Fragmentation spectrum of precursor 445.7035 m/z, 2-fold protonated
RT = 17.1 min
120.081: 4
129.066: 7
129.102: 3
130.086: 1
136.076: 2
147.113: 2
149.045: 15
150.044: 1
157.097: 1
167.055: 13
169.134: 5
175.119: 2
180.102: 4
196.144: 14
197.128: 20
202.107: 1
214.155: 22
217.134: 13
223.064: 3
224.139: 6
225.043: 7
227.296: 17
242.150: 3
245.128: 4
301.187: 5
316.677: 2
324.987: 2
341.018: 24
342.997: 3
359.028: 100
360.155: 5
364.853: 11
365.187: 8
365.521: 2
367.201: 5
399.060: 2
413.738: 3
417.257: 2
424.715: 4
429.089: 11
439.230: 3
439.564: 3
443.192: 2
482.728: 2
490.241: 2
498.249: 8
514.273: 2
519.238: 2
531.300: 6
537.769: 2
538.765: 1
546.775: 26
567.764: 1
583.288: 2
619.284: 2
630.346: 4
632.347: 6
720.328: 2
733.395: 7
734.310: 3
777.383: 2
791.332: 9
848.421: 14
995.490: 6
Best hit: VGDEEWR
Assignment confidence: good
Modifications: none | Molecular formula: C38H55N11O14 | Theoretical neutral mass: 889.3930 Da | Precursor error: -0.6 ppm | Share of listed intensity explained: 5% | Protein: Titin (TTN, Q8WZ42) | Protein positions: 18081-18087 | Taxon: Homo sapiens | Precursor neutral mass: 889.392 Da
Interpreted peaks: 175.119 y1 | 490.241 y3 | 619.284 y4 | 734.310 y5 | 791.332 y6 | 157.097 b2 | 129.102 a2
Probably co-isolated: QIPFDTTNNRK/3 at m/z 445.23, with 147.113 y1 | 242.150 b2 | 417.257 y3 | 531.300 y4 | 632.347 y5 | 733.395 y6 | 848.421 y7 | 995.490 y8

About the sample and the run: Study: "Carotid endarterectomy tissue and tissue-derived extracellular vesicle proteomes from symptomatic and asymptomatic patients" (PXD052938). The sample analysed here came from Homo sapiens. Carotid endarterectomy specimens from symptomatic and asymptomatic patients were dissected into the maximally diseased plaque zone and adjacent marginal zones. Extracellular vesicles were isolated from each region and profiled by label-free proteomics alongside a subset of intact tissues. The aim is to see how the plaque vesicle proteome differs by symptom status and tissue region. Digestion enzyme: trypsin. Mass spectrometer Orbitrap Exploris 480, fragmentation HCD.